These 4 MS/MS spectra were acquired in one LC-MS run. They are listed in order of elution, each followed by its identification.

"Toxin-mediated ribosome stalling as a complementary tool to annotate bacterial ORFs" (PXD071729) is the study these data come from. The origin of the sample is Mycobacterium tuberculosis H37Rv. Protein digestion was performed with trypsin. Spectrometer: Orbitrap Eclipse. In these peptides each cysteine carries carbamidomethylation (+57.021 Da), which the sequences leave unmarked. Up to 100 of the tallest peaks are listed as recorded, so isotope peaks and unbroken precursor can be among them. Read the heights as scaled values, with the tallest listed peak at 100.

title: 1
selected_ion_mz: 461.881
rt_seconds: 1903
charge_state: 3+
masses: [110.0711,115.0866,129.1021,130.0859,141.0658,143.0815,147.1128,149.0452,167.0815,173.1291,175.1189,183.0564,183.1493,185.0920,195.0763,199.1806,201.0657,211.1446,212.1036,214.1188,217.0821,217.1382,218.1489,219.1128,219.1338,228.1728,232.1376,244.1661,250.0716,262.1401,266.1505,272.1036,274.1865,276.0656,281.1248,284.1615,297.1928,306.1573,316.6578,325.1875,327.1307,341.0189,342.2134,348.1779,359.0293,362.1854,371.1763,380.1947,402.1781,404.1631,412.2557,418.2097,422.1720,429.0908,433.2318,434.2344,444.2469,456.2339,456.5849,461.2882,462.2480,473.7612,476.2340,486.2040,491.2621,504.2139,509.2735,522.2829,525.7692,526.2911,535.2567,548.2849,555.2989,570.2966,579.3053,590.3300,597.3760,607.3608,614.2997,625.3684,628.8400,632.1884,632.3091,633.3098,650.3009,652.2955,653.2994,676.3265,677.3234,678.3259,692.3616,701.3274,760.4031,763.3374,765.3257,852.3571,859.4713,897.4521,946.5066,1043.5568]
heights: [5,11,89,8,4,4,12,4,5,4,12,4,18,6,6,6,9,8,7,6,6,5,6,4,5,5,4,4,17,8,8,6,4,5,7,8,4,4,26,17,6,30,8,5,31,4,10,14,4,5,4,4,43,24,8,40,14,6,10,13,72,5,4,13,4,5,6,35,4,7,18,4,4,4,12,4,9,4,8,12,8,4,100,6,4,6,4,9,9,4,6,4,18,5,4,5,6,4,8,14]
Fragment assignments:
| m/z | ion |
|---|---|
| 175.12 | y1 |
| 456.23 | y4 |
| 555.30 | y5 |
| 692.36 | y6 |
| 476.23 | y8++ |
| 525.77 | y9++ |
| 110.07 | immonium H |
Rank 1: GEM[Oxidation]VCVHVGSHR
Match probability: 90%
Matched intensity: 4% | Cleavages seen: 6 of 11 | Residues whose order the peaks leave open: G1-M3, C5-V6, G9-H11
Looks chimeric with: KVNPSVKPICDK [z=3] - y1 147.11, b2 228.17, y2 262.14, b3 342.21, y3 422.17, y4 535.26, b6 625.37, y5 632.31, y6 760.40, y7 859.47, y8 946.51, y9 1043.56

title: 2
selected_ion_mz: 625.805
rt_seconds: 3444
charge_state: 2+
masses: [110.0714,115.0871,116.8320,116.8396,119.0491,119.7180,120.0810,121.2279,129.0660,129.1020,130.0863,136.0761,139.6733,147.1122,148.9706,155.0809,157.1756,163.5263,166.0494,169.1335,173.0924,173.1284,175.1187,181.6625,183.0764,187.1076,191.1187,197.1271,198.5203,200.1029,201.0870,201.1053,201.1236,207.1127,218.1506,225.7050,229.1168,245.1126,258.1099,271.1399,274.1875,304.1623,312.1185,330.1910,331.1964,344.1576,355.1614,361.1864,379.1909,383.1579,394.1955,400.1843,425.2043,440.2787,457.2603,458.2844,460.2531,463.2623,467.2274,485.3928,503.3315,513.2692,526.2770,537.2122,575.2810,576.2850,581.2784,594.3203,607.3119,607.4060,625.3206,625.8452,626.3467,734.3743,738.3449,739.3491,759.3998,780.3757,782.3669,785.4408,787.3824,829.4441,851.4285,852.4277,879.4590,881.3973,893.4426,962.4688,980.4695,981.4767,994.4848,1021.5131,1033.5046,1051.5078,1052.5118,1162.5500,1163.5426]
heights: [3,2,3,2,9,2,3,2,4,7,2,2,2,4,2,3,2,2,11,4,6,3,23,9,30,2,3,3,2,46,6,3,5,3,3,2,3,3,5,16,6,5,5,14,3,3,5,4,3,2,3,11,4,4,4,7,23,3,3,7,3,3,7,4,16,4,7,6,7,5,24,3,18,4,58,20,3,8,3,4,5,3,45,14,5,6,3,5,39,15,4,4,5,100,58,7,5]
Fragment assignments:
| m/z | ion |
|---|---|
| 175.12 | y1 |
| 361.19 | y3 |
| 460.25 | y4 |
| 575.28 | y5 |
| 738.34 | y6 |
| 851.43 | y7 |
| 980.47 | y8 |
| 1051.51 | y9 |
| 200.10 | b2 |
| 271.14 | b3 |
| 400.18 | b4 |
| 513.27 | b5 |
| 344.16 | y3-NH3 |
| 962.47 | y8-H2O |
| 1033.50 | y9-H2O |
| 1162.55 | y10-NH3 |
| 581.28 | y10-H2O++ |
| 183.08 | b2-NH3 |
| 383.16 | b4-NH3 |
| 173.09 | internal AE-CO |
| 201.09 | internal AE |
| 136.08 | immonium Y |
| 201.11 | b2 M+1 |
| 576.29 | y5 M+1 |
| 739.35 | y6 M+1 |
| 852.43 | y7 M+1 |
| 981.48 | y8 M+1 |
| 1052.51 | y9 M+1 |
Rank 1: AQAEIYDVADR
Match probability: 99%
Matched intensity: 64% | Cleavages seen: 8 of 10 | Residues whose order the peaks leave open: A1-Q2, A9-D10

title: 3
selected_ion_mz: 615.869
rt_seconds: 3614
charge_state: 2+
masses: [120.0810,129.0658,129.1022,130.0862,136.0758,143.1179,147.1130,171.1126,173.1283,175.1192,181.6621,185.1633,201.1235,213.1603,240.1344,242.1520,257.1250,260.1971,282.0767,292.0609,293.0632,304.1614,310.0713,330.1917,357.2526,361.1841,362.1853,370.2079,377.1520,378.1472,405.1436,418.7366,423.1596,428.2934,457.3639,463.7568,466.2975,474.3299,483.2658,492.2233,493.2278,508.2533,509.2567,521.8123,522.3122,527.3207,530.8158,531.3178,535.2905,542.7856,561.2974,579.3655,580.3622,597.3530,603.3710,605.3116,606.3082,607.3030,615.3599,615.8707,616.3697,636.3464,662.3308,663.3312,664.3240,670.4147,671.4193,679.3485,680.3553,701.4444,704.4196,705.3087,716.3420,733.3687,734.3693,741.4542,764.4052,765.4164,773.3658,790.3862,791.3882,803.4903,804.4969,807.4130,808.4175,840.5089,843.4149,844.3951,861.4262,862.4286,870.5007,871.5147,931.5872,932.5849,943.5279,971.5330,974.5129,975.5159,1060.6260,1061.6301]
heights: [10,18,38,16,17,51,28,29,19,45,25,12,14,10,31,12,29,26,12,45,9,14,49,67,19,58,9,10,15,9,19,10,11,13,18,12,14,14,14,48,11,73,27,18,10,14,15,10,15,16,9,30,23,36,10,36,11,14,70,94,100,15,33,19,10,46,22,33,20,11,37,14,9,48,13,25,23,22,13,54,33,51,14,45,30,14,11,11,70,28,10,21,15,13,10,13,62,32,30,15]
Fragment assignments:
| m/z | ion |
|---|---|
| 147.11 | y1 |
| 260.20 | y2 |
| 474.33 | y4 |
| 603.37 | y5 |
| 704.42 | y6 |
| 803.49 | y7 |
| 931.59 | y8 |
| 466.30 | y8++ |
| 1060.63 | y9 |
| 530.82 | y9++ |
| 171.11 | b2 |
| 527.32 | b5 |
| 971.53 | b9 |
| 129.10 | y1-H2O |
| 130.09 | y1-NH3 |
| 521.81 | y9-H2O++ |
| 370.21 | b7-H2O++ |
| 143.12 | a2 |
| 615.87 | p++ |
| 522.31 | y9-H2O++ M+1 |
| 531.32 | y9++ M+1 |
| 616.37 | p++ M+1 |
| 804.50 | y7 M+1 |
| 932.58 | y8 M+1 |
| 1061.63 | y9 M+1 |
Rank 1: AVEKVTETLLK
Match probability: 99%
Matched intensity: 27% | Cleavages seen: 8 of 10 | Residues whose order the peaks leave open: A1-V2, T8-L9

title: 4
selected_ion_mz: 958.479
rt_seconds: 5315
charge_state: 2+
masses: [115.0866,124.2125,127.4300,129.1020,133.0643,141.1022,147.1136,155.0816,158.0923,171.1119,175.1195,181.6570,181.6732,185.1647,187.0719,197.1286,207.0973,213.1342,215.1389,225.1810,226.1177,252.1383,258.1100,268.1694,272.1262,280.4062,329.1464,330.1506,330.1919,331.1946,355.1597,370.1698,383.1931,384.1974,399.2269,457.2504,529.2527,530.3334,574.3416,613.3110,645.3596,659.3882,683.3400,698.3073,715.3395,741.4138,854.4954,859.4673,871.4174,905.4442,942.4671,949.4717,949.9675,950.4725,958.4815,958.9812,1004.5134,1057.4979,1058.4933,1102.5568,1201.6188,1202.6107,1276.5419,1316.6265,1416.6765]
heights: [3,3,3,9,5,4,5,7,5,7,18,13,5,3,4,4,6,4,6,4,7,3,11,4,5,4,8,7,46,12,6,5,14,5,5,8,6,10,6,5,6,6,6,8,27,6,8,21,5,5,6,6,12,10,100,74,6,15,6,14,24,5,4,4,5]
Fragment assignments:
| m/z | ion |
|---|---|
| 175.12 | y1 |
| 659.39 | y7 |
| 859.47 | y9 |
| 1102.56 | y12 |
| 1201.62 | y13 |
| 1316.63 | y14 |
| 715.34 | b7 |
| 871.42 | b9 |
| 942.47 | b10 |
| 1057.50 | b11 |
| 529.25 | b11++ |
| 158.09 | y1-NH3 |
| 370.17 | b3-NH3 |
| 698.31 | b7-NH3 |
| 949.47 | p-H2O++ |
| 949.97 | p-NH3++ |
| 958.48 | p++ |
| 258.11 | internal AAD |
| 272.13 | internal EAA |
| 329.15 | internal AAAD |
| 950.47 | p-NH3++ M+1 |
| 958.98 | p++ M+1 |
| 1058.49 | b11 M+1 |
Rank 1: RTEAAADVGADAEAAIAASR
Match probability: 90%
Matched intensity: 58% | Cleavages seen: 8 of 19 | Residues whose order the peaks leave open: R1-A6, A12-E13, A14-S19